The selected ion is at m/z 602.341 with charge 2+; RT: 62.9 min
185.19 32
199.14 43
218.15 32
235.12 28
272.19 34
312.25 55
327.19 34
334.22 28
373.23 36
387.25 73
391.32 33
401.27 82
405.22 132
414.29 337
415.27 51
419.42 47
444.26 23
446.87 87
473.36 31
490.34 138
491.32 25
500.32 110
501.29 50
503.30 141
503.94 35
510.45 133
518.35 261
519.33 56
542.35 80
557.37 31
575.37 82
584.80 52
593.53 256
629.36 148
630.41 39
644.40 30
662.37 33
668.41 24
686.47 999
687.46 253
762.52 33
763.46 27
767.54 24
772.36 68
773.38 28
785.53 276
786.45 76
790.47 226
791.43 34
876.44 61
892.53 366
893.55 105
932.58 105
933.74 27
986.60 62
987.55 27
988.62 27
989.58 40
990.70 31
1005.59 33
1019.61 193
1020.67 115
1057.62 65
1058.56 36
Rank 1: AISFVGSQPVAK
How sure: confident
Modifications: none
Chemical formula: C55H90N14O16
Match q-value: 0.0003
Neutral mass: 1202.667 Da
Order taken from the database: A1-I2, P9-V10
Identified fragments: 185.19 = b2, 218.15 = y2, 272.19 = b3, 391.32 = a4, 401.27 = b4-H2O, 414.29 = y4, 415.27 = y4 M+1, 419.42 = b4, 490.34 = a5, 500.32 = b5-H2O, 501.29 = b5-H2O M+1, 510.45 = y10²⁺, 518.35 = b5, 519.33 = b5 M+1, 542.35 = y5, 557.37 = b6-H2O, 575.37 = b6, 593.53 = prec-H2O²⁺, 629.36 = y6, 630.41 = y6 M+1, 644.40 = b7-H2O, 662.37 = b7, 668.41 = y7-H2O, 686.47 = y7, 687.46 = y7 M+1, 767.54 = y8-H2O, 772.36 = b8-H2O, 785.53 = y8, 786.45 = y8 M+1, 790.47 = b8, 791.43 = b8 M+1, 932.58 = y9, 933.74 = y9 M+1, 986.60 = b10, 987.55 = b10 M+1, 1019.61 = y10, 1020.67 = y10 M+1, 1057.62 = b11, 1058.56 = b11 M+1

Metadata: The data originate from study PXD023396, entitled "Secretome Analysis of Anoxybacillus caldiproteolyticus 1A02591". Biological source: Thermaerobacillus caldiproteolyticus. Enzyme: trypsin. Fragment spectra were generated by CID and measured on LTQ Orbitrap Elite. Fragment m/z values are accurate only to about 0.5.